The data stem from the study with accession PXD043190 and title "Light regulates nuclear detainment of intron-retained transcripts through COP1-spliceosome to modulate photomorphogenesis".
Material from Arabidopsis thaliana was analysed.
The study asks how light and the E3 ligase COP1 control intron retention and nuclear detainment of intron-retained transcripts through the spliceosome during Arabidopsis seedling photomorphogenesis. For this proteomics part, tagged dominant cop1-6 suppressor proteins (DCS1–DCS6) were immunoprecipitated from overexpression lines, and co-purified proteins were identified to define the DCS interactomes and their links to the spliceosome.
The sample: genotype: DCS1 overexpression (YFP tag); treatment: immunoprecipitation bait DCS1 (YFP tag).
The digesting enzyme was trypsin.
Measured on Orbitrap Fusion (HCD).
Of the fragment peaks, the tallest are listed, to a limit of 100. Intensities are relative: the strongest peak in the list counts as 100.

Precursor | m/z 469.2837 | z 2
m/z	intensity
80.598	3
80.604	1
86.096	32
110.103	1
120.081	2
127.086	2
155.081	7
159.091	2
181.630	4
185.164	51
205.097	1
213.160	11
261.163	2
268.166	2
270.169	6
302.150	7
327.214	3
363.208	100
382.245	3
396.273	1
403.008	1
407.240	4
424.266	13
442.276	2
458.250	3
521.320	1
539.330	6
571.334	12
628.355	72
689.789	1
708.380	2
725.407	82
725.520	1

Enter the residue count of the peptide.
Peptide length = 8 residues.

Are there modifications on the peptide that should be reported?
Negative.

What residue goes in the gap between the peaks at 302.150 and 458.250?
The peaks are 156.100 apart, matching arginine (R) with residue mass 156.101.

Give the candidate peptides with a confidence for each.
VIPGLRPW
Confidence: 99%

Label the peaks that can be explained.
205.097	y1
302.150	y2
458.250	y3
571.334	y4
628.355	y5
725.407	y6
363.208	y6++
213.160	b2
708.380	y6-NH3
185.164	a2
127.086	int(PG-CO)
155.081	int(PG)
268.166	int(IPG)
327.214	int(GLR)
424.266	int(PGLR)
521.320	int(PGLRP)
86.096	imm. L/I
159.091	imm. W

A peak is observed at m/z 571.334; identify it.
m/z 571.334 is due to y4, that is, the last 4 residues (LRPW), charge 1+.

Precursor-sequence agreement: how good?
-1.8 ppm, based on a calculated m/z of 469.2845.